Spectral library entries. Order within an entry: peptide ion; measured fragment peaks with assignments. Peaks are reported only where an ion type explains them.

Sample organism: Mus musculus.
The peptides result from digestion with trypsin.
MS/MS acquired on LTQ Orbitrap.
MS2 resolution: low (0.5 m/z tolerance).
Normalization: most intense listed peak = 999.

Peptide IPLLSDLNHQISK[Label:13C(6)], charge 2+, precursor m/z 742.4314
240.21 / 55 (y2) | 324.18 / 133 (b3) | 409.30 / 80 (a4) | 437.37 / 58 (b4) | 463.14 / 35 (y4-H2O) | 481.29 / 78 (y4) |
580.72 / 134 (y10++) | 618.40 / 108 (y5) | 619.45 / 31 (y5 M+1) | 621.14 / 42 (b6-H2O) | 637.52 / 207 (y11++) | 639.13 / 118 (b6) |
666.31 / 303 (b12++) | 686.01 / 999 (y12++) | 732.51 / 264 (y6) | 733.60 / 873 (precursor-H2O++) | 845.35 / 307 (y7) | 846.37 / 47 (y7 M+1) |
866.30 / 38 (b8) | 960.55 / 181 (y8) | 961.54 / 49 (y8 M+1) | 1003.39 / 95 (b9) | 1004.47 / 60 (b9 M+1) | 1029.34 / 60 (y9-H2O) |
1047.34 / 546 (y9) | 1048.52 / 233 (y9 M+1) | 1131.51 / 140 (b10) | 1132.60 / 59 (b10 M+1) | 1142.46 / 37 (y10-H2O) | 1160.52 / 192 (y10) |
1161.61 / 112 (y10 M+1) | 1244.43 / 197 (b11) | 1245.59 / 155 (b11 M+1) | 1273.76 / 123 (y11) | 1274.79 / 50 (y11 M+1) | 1331.77 / 31 (b12)
Est. probability: 0.99